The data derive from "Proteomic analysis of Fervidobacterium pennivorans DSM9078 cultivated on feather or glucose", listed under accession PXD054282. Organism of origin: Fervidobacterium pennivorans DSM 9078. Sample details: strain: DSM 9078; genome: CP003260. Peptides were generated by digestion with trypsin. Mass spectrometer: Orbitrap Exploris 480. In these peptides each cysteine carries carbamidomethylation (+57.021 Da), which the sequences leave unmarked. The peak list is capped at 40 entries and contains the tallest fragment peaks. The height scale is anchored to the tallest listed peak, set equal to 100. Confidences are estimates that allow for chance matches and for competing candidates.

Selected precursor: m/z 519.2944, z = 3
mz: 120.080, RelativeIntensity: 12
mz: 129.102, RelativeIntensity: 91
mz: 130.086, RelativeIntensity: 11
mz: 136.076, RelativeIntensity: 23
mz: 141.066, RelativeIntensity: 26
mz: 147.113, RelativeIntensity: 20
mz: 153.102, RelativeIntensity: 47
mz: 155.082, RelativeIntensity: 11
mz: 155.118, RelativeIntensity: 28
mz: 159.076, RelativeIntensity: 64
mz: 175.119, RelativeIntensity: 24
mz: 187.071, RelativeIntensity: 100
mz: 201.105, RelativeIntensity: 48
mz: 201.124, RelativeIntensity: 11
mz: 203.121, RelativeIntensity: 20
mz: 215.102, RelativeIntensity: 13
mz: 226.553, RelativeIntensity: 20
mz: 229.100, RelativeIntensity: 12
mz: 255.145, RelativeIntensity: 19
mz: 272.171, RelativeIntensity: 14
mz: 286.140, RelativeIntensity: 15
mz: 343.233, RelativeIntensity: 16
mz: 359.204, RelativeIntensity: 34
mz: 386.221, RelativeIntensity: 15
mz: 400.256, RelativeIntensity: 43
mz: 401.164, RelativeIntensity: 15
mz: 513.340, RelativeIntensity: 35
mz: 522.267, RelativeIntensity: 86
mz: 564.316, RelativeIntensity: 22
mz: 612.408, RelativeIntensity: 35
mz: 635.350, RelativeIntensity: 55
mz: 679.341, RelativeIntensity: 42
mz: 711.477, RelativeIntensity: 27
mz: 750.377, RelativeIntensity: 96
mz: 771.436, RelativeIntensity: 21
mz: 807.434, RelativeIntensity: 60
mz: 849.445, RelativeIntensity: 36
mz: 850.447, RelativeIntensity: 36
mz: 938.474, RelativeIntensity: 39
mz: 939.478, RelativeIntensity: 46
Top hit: IDKDGNTTVVLGPVK
Conf.: 0.90
Alternative assignments: none in contention
Modified residues: none
Formula: C68H118N18O23
Calculated monoisotopic mass: 1554.8617 Da
Precursor error: -0.2 ppm
Matched intensity: 27%
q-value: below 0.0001
Source protein: DUF3352 domain-containing protein (Ferpe_0978, H9UC45)
Position in protein: 96-110
Measured neutral mass: 1554.861 Da
Termini: one end was not made by the enzyme
Peaks accounted for: {"129.102": "y1-H2O", "130.086": "y1-NH3", "147.113": "y1", "201.124": "a2", "343.233": "y3", "400.256": "y4", "513.340": "y5", "522.267": "b10^2+", "612.408": "y6", "711.477": "y7"}